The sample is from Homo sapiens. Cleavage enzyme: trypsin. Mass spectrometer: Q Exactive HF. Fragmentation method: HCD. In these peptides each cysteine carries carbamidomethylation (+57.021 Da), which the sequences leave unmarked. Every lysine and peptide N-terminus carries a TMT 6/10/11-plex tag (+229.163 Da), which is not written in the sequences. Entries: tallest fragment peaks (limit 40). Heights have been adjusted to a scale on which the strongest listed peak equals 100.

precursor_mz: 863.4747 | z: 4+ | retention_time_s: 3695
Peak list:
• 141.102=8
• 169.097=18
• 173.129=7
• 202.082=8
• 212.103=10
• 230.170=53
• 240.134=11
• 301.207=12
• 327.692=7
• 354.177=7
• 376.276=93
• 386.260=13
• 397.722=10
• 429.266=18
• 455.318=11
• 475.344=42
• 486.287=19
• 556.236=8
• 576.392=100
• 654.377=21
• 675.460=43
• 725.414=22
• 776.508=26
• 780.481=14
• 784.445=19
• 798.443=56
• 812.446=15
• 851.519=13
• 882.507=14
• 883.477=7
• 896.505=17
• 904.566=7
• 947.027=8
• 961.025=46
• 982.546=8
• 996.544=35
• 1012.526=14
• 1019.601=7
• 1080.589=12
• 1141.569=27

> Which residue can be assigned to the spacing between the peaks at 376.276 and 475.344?
Difference 99.068, in line with valine (V) (residue mass 99.068).

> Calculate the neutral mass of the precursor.
3449.870 Da, calculated as (m/z − 1.00728) × 4.

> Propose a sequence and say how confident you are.
AQGPAASAEEPKPVEAPAANSDQTVTVK, probability 99%

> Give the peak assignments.
internal PA-28 141.10 | internal PA 169.10 | internal NS 202.08 | intact tag 230.17 | internal PAA 240.13 | b1 301.21 | internal QGPA 354.18 | y1 376.28 | b2 429.27 | internal PK 455.32 | y2 475.34 | b3 486.29 | internal PAANSD 556.24 | y3 576.39 | b5 654.38 | y4 675.46 | b6 725.41 | y5 776.51 | internal PKPVE 780.48 | b12^2 798.44 | b7 812.45 | internal PKPVEA 851.52 | b8 883.48 | b14^2 896.51 | y6 904.57 | b15^2 961.03 | b16^2 996.54 | b9 1012.53 | y7 1019.60 | b18^2 1080.59 | b10 1141.57

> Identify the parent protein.
Brain acid soluble protein 1 (BASP1, P80723), residues 199 to 226.